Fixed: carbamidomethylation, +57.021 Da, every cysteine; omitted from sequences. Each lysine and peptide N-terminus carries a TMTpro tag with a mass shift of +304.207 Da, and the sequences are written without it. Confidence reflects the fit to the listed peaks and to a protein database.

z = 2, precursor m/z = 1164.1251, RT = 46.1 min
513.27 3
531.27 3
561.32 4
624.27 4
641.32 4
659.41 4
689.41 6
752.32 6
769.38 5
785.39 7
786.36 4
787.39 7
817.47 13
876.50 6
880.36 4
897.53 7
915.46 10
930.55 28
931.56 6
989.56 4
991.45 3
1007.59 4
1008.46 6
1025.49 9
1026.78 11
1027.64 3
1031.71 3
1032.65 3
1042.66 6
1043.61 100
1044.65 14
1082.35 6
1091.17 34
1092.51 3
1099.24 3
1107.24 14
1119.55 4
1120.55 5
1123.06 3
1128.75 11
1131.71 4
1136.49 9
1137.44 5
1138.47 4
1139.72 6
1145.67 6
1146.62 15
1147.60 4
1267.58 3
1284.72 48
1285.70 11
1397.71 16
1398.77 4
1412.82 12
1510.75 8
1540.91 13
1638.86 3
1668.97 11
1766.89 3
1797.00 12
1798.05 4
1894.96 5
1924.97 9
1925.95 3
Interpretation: QQQQLLIQQQQQQQQQ, probability 99%
Modified residues: only the fixed ones | Monoisotopic mass: 2326.2314 Da | Cleavages seen: 11 of 15 | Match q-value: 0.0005 | Measured neutral mass: 2326.236 Da | Order not fixed by the main ion series: I7-Q9
Peaks accounted for: 531.27 [y4] | 659.41 [y5] | 787.39 [y6] | 915.46 [y7] | 1284.72 [y10] | 1397.71 [y11] | 1510.75 [y12] | 1638.86 [y13] | 1766.89 [y14] | 1894.96 [y15] | 561.32 [b2] | 689.41 [b3] | 817.47 [b4] | 930.55 [b5] | 1043.61 [b6] | 1412.82 [b9] | 1540.91 [b10] | 1668.97 [b11] | 1797.00 [b12] | 1924.97 [b13] | 513.27 [y4-H2O] | 641.32 [y5-H2O] | 769.38 [y6-H2O] | 897.53 [y7-H2O] | 1267.58 [y10-NH3] | 1139.72 [b7-NH3] | 1128.75 [a7] | 1025.49 [y8-H2O or b6-H2O] | 931.56 [b5+i] | 1044.65 [b6+i] | 1285.70 [y10+i] | 1398.77 [y11+i] | 1798.05 [b12+i] | 1925.95 [b13+i]

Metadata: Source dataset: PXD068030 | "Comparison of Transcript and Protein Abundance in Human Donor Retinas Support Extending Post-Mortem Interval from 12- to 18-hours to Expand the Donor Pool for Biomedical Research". Origin (species): Homo sapiens. Sample conditions: material: retina (macular punch inferior to fovea); mixed in multiplex: post-mortem interval 12 h and 18 h, 7 donors; fraction: high pH fraction 21% acetonitrile. The protein sample was treated with trypsin for digestion. Spectra were acquired by CID fragmentation; the instrument was Orbitrap Eclipse. MS2 resolution: low (0.5 m/z tolerance).